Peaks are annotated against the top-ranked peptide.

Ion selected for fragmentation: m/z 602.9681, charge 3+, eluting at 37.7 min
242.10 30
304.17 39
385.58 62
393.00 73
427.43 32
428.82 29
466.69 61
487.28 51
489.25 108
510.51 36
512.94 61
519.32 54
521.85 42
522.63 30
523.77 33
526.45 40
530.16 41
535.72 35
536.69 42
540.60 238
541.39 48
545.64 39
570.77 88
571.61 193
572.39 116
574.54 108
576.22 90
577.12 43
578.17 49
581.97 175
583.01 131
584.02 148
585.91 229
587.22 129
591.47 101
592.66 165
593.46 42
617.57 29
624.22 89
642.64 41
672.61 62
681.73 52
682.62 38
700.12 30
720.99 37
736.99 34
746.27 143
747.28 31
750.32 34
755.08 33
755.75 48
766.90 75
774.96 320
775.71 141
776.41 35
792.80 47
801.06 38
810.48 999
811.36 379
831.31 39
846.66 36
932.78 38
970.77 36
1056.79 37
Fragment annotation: 571.61 is y5, 746.27 is y13²⁺, 540.60 is y15³⁺ +AG, 766.90 is b15²⁺, 242.10 is b3-H2O, 624.22 is y11²⁺ or y6-H2O
Putative peptide: STAGEDEM(+15.99)SKLAPAQKK, 0.90
Molecular formula: C74H127N21O29S | Theoretical neutral mass: 1805.8829 Da | Precursor mass error: -0.3 ppm | Matched intensity: 13% | Bond coverage: 4 of 16 | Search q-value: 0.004 | Neutral mass: 1805.882 Da | Order taken from the database: S1-T2, A3-G4, E5-A12, P13-Q15

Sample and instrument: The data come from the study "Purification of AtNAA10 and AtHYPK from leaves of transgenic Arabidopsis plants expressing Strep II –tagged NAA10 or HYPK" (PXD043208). Biological source: Arabidopsis thaliana. Recorded for this sample: material: leaf; time: 6 weeks after germination; medium: soil, short-day; extract: Strep-Tactin XT affinity pull-down eluate. Cleavage enzyme: trypsin. Recorded with CID fragmentation (instrument: Q Exactive HF). The fragment scans are low resolution (about ±0.5 m/z).